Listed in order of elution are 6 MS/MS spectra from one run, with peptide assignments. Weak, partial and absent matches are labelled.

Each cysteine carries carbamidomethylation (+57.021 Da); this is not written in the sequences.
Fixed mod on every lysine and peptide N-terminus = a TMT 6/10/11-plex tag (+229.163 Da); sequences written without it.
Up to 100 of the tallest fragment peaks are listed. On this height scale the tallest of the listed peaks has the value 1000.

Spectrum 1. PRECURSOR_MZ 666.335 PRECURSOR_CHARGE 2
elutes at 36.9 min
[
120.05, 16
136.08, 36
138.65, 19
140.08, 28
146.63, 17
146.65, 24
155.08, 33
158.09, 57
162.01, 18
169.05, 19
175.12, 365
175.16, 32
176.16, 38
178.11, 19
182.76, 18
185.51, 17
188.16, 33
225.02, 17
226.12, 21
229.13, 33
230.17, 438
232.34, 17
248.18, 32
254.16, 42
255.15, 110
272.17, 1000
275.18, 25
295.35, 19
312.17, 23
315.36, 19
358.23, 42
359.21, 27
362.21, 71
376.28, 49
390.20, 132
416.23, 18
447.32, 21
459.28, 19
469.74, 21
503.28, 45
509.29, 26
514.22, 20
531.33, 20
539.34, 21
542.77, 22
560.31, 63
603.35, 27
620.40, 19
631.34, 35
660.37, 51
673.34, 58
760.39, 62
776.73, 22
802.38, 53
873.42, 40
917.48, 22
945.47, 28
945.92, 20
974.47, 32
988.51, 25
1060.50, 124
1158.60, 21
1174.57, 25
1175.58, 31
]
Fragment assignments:
158.09  y1-NH3
175.12  y1
230.17  cleaved tag
254.16  y2-H2O
255.15  y2-NH3
272.17  y2
362.21  a1
390.20  b1
503.28  b2
560.31  b3
603.35  a4
631.34  b4
760.39  b5
945.47  b8
1060.50  b9
Proposed sequence: CLGAEGGADPR (confidence 0.99)
Mods: only the fixed ones
Calculated mass: 1330.6502 Da
Precursor neutral mass: 1330.655 Da

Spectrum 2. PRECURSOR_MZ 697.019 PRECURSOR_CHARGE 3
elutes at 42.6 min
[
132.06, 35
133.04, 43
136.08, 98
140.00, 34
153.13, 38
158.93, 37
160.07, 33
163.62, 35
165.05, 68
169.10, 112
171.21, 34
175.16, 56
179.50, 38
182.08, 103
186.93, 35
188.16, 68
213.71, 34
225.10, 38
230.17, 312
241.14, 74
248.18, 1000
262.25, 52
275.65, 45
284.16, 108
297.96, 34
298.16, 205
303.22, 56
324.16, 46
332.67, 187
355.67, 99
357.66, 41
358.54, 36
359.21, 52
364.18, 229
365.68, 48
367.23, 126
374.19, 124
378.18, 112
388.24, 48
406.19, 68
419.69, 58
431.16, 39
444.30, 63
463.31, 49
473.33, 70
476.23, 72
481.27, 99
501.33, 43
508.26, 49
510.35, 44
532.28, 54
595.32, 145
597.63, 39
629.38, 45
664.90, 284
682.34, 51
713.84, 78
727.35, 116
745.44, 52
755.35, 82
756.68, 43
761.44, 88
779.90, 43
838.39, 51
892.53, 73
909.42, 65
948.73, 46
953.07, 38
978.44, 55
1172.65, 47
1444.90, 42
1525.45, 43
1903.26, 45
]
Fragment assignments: none made
Proposed sequence: no peptide assigned
Precursor neutral mass: 2088.035 Da

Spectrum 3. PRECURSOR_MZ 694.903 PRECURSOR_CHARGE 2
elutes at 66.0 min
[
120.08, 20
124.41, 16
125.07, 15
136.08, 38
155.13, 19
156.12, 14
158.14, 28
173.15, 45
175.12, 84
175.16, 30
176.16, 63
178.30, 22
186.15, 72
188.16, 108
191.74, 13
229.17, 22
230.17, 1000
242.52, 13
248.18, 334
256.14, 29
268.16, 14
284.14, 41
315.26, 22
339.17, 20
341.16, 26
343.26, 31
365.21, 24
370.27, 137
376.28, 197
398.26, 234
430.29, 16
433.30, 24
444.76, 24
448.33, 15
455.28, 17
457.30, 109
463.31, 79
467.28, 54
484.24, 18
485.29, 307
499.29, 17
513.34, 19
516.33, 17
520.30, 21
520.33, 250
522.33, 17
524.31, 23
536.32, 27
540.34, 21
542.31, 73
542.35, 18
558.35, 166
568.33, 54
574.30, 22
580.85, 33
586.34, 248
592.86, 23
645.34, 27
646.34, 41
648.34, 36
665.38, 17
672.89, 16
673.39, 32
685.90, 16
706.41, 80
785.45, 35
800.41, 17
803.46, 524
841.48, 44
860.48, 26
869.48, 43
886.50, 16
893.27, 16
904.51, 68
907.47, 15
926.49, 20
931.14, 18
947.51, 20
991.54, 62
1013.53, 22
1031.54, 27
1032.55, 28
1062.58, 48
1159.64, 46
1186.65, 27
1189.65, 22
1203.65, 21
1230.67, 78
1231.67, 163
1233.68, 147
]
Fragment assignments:
230.17  cleaved tag
256.14  internal PW-CO
284.14  internal PW
341.16  internal PWG
370.27  a2
376.28  y1
398.26  b2
457.30  a3
463.31  y2
467.28  b3-H2O
485.29  b3
520.33  y3
558.35  a4
568.33  b4-H2O
586.34  b4
665.38  b5-H2O
685.90  precursor-H2O^2
706.41  y4
785.45  y5-H2O
803.46  y5
841.48  a6
869.48  b6
886.50  y6-H2O
904.51  y6
926.49  b7
991.54  y7
1013.53  b8
1062.58  y8
Proposed sequence: PASTPWGSK (confidence 0.99)
Mods: only the fixed ones
Calculated mass: 1387.7865 Da
Precursor neutral mass: 1387.791 Da

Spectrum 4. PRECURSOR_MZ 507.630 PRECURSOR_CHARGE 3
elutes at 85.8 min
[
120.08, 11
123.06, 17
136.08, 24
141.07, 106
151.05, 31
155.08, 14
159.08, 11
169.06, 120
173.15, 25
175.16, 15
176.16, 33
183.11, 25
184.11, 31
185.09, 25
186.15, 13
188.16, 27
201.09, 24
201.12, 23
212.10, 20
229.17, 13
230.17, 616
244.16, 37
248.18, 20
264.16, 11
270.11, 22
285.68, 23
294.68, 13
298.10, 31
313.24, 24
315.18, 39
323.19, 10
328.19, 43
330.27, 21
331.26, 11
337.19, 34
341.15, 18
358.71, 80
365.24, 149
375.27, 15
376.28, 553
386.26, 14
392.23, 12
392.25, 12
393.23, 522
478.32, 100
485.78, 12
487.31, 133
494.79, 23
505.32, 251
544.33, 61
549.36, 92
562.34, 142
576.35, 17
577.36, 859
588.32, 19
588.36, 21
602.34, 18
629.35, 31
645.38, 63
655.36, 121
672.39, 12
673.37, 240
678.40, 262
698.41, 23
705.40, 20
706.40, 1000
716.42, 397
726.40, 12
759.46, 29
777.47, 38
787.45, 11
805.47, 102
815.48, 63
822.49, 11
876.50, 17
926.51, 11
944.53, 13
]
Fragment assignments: none made
Proposed sequence: no reliable match
Precursor neutral mass: 1519.868 Da

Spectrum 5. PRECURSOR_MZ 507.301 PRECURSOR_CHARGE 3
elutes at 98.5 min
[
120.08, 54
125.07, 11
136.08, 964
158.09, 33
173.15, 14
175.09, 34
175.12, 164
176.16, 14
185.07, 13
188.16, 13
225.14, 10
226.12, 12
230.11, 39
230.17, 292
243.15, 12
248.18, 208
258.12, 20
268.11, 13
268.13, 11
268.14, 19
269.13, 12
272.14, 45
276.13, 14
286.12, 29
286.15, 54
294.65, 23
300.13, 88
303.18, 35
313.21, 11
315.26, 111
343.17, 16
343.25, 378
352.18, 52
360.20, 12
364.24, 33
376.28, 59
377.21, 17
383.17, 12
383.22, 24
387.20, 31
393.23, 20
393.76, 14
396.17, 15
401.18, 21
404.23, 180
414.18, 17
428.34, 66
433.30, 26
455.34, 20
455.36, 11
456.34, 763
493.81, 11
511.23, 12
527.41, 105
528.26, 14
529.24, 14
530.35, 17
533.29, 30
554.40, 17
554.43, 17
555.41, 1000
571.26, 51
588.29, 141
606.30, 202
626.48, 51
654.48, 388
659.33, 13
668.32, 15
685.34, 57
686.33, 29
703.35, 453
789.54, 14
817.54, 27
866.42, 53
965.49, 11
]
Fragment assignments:
136.08  Y immonium
158.09  y1-NH3
175.12  y1
230.11  internal TQ
230.17  cleaved tag
272.14  internal PW[+15.9949]-CO
286.15  y2-NH3
294.65  y4-H2O^2
300.13  internal PW[+15.9949]
303.18  y2
315.26  a1
343.17  y5-H2O^2
343.25  b1
352.18  y5^2
383.17  internal PW[+15.9949]T-H2O
387.20  y3-NH3
401.18  internal PW[+15.9949]T
404.23  y3
428.34  a2
456.34  b2
527.41  a3
529.24  internal PW[+15.9949]TQ
555.41  b3
588.29  y4-H2O
606.30  y4
626.48  a4
654.48  b4
685.34  y5-H2O
686.33  y5-NH3
703.35  y5
789.54  a5
817.54  b5
866.42  y6
965.49  y7
Proposed sequence: LLVVYPW[+15.9949]TQR (confidence 0.75)
Precursor neutral mass: 1518.881 Da

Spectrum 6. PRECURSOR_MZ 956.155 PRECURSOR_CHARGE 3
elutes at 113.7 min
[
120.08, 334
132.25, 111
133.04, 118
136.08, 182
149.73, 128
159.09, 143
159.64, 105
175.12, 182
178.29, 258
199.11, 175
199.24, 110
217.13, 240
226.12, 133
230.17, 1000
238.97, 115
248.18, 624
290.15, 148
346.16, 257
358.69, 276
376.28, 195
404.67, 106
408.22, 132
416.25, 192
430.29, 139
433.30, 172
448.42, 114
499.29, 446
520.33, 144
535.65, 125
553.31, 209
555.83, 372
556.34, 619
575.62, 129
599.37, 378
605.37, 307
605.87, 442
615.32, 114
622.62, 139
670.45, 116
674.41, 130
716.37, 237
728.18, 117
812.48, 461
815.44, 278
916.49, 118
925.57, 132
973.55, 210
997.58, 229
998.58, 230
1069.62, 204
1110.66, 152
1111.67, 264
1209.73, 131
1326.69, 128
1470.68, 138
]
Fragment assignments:
120.08  F immonium
133.04  C(cam) immonium
136.08  Y immonium
159.09  W immonium
230.17  cleaved tag
358.69  b3^2
376.28  y1
408.22  b4^2
416.25  b1
433.30  y2
520.33  y3
553.31  b2
716.37  b3
815.44  b4
973.55  y7
Proposed sequence: WHYVASSECIPFWPENLSGK with an M+1 precursor (confidence 0.90)
Mods: only the fixed ones
Calculated mass: 2864.4362 Da
Precursor neutral mass: 2865.443 Da (M+1 peak)

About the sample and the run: Organism: Mus musculus. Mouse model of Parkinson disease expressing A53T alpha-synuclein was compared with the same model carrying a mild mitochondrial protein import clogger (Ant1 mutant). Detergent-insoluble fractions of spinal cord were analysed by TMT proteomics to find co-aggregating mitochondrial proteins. Sample conditions: material: spinal cord, Triton X-100 insoluble fraction; extract: 0.5% Triton X-100 insoluble fraction. enzyme=trypsin. The instrument in this experiment was Orbitrap Fusion Lumos.